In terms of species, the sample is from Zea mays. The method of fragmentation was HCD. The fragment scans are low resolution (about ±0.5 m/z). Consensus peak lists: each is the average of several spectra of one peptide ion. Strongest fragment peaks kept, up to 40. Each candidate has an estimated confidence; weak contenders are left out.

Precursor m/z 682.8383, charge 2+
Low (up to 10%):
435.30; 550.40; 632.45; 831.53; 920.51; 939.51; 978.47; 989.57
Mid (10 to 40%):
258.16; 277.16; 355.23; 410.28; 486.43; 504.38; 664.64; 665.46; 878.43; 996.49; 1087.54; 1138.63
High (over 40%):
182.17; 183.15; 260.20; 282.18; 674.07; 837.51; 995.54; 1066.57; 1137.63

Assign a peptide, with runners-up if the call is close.
QVAAGTGEFEDLK
Conf.: 99%

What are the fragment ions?
1137.63 = y11, 995.54 = y9, 674.07 = precursor-H2O++, 282.18 = b3-NH3, 837.51 = y7, 260.20 = y2, 1066.57 = y10, 1138.63 = y11 13C, 1087.54 = b11-H2O, 996.49 = y9 13C, 504.38 = y4, 410.28 = b5-NH3, 978.47 = y9-NH3, 920.51 = y8-H2O

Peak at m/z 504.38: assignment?
The signal at m/z 504.38 is annotated y4: the last 4 residues (EDLK), charge 1+.

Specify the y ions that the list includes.
y2, y4, y7, y9, y10 and y11.